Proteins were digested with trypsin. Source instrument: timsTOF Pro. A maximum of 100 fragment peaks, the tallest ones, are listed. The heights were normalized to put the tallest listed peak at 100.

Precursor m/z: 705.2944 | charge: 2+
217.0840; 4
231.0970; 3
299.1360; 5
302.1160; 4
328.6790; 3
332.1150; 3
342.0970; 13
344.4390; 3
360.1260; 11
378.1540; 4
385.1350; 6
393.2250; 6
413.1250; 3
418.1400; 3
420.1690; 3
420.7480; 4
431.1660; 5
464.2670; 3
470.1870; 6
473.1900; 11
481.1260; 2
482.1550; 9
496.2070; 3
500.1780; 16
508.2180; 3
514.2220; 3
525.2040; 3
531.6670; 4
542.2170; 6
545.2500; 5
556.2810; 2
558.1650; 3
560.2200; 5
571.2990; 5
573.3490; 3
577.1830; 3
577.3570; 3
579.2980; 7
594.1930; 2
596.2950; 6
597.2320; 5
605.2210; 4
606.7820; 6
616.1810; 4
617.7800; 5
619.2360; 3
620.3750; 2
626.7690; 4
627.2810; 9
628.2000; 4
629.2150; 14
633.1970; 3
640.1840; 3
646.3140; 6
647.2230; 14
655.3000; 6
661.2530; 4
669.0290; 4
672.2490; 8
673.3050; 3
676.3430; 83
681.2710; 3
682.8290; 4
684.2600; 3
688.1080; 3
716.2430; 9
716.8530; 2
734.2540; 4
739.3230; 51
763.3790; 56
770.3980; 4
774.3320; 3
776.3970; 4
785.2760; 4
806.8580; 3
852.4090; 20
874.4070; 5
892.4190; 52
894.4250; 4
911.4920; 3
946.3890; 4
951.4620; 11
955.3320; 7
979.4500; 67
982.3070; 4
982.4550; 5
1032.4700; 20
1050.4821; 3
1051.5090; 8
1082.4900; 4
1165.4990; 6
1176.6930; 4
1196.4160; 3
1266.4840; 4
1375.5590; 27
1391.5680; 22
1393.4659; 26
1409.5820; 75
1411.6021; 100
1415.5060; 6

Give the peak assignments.
393.2250 = y3 +AFR, 464.2670 = y4 +A, 579.2980 = y5 +D, 676.3430 = y6 +P, 763.3790 = y7 +S, 892.4190 = y8 +E, 979.4500 = y9 +S, 1050.4821 = y10 +A, 1165.4990 = y11 +D, 647.2230 = b6, 734.2540 = b7 +S, 874.4070 = y8-18, 1032.4700 = y10-18, 342.0970 = b3-18, 413.1250 = b4-18, 629.2150 = b6-18, 716.2430 = b7-18, 217.0840 = a2, 332.1150 = a3, 1409.5820 = prec

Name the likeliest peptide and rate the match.
EDDASESPDAAFR
Confidence in the match: firm

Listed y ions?
y3, y4, y5, y6, y7, y8, y9, y10 and y11.